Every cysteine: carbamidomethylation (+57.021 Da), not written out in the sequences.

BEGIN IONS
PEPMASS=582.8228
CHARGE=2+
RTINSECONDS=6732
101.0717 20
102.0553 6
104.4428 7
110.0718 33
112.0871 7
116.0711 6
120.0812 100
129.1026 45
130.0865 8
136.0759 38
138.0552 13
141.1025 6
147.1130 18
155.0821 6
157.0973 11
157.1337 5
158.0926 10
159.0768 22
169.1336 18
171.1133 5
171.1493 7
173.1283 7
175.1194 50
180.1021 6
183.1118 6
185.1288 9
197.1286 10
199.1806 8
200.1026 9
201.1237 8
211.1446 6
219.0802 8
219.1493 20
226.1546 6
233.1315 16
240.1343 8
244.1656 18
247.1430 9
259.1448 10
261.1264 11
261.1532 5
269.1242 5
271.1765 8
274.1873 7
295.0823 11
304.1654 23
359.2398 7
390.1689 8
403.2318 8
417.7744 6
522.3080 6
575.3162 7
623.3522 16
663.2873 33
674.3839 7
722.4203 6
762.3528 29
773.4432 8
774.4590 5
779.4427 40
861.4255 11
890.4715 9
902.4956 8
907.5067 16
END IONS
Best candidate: TGVQGVTYALR
Estimated probability: 99%
Other candidates: none close
PTMs: none; Molecular formula: C51H85N15O16; Mass error: +1.0 ppm; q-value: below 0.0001; Source protein: Conserved inner membrane protein (BB3225, A0A0H3LP72); Order not shown by the fragments: T1-G2, A9-L10
Fragment ions: y1 (175.1194), y7 (779.4427), Y immonium (136.0759), b2 (159.0768), Q immonium (101.0717), y8 (907.5067), y5 (623.3522), y1-NH3 (158.0926), y8-NH3 (890.4715), y2-NH3 (271.1765), b3-H2O (240.1343), R-NH3 immonium (112.0871), y3 (359.2398), y6 (722.4203), y4 (522.3080)
Likely also present: GVFVVGCEAAR (2+, m/z 582.80): b2 (157.0973), b3 (304.1654), b4 (403.2318), y6 (663.2873), y7 (762.3528), y8 (861.4255)

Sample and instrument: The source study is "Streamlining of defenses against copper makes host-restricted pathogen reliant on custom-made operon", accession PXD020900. The sample was prepared from Bordetella bronchiseptica. Experimental condition: material: cells; medium: Stainer-Scholte medium. The digestion used trypsin. The spectra were recorded on Q Exactive.